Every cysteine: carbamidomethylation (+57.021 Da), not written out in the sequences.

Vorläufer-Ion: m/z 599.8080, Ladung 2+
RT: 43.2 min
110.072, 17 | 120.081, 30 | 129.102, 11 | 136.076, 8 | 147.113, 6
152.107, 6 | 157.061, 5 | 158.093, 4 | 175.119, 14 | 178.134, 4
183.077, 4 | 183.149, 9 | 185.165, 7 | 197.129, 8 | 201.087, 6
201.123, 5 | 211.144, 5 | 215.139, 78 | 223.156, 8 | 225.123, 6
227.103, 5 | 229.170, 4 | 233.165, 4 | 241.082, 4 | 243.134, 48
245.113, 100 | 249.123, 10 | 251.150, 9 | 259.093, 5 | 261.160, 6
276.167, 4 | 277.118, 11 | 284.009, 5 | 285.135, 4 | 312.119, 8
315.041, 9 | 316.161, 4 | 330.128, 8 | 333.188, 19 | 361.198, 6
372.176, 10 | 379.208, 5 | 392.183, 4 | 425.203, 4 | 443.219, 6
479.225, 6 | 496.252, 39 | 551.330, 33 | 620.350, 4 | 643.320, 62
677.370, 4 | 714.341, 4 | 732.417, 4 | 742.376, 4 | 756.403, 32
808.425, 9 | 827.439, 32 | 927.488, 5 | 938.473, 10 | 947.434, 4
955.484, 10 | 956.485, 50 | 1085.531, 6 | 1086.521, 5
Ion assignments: imm. F 120.081, imm. Y 136.076, y1-NH3 158.093, y1 175.119, int. EA-H2O 183.077, int. EA 201.087, a2 215.139, b2-H2O 225.123, int. LF-CO 233.165, int. EE-H2O 241.082, b2 243.134, int. EE 259.093, int. LF 261.160, y2 276.167, int. EEA-H2O 312.119, y3-NH3 316.161, int. EEA 330.128, y3 333.188, b3 372.176, b4-H2O 425.203, b4 443.219, y4-NH3 479.225, y4 496.252, y5 643.320, y6 756.403, y7 827.439, y8-H2O 938.473, y8 956.485, y9 1085.531
What it could be:
1) LEEALFYGTR (high, 99%)
Modifications: none; Chemical formula: C55H83N13O17; Theoretical neutral mass: 1197.6030 Da; Error: -1.3 ppm; Explained intensity: 60%; Backbone bonds with an ion: 9 of 9; Protein's organism: Homo sapiens; Precursor neutral mass: 1197.601 Da; Order taken from the database: none

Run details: The sample analysed here came from Homo sapiens. Fragmentation method: HCD.